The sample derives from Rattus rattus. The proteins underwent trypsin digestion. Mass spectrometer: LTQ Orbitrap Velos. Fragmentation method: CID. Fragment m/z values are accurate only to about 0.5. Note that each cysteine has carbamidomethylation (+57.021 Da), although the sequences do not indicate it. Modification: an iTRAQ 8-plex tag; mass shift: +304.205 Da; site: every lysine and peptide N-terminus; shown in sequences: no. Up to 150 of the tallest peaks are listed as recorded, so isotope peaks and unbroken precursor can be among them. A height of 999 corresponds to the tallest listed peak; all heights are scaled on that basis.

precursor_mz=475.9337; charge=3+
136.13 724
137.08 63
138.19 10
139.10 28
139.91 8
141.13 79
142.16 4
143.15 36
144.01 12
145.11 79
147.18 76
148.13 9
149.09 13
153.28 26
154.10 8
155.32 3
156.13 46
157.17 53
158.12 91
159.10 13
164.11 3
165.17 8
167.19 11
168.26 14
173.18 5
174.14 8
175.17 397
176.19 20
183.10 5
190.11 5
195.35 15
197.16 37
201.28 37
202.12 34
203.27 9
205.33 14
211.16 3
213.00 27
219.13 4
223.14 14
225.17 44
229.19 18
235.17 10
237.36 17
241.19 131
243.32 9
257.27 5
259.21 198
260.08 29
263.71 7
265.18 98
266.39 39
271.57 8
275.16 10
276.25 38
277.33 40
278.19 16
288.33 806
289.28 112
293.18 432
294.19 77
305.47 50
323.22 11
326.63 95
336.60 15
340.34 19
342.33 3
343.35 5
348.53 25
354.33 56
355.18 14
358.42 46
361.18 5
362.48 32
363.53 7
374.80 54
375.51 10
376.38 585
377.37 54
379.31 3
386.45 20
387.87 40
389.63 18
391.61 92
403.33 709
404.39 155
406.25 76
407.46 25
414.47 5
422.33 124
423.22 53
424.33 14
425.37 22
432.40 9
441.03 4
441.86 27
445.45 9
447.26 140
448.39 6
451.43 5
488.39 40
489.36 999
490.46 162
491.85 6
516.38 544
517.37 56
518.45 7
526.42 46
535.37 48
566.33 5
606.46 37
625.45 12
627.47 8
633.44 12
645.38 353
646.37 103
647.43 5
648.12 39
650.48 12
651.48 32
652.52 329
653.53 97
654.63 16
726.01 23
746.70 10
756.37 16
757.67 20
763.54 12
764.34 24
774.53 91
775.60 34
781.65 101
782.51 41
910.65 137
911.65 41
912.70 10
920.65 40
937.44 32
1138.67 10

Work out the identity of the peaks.
136.13 -> Y immonium, 158.12 -> y1-NH3, 175.17 -> y1, 288.33 -> y2, 376.38 -> b1, 377.37 -> b1 13C, 387.87 -> y6(2+), 391.61 -> b4(2+), 403.33 -> y3, 404.39 -> y3 13C, 489.36 -> b2, 490.46 -> b2 13C, 516.38 -> y4, 517.37 -> y4 13C, 645.38 -> y5, 646.37 -> y5 13C, 652.52 -> b3, 653.53 -> b3 13C, 774.53 -> y6, 775.60 -> y6 13C, 781.65 -> b4, 782.51 -> b4 13C, 910.65 -> b5, 911.65 -> b5 13C

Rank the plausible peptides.
ALYEELDLR, probability 0.99

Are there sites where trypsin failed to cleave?
No.

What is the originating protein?
Farnesyl pyrophosphate synthase (Fdps, P05369, Rattus norvegicus), residues 303 to 311 (other genes whose proteins hold it: 1).

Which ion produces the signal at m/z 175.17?
m/z 175.17 corresponds to y1, i.e. the last residue (R), charge 1+.

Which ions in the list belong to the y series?
y1, y2, y3, y4, y5 and y6.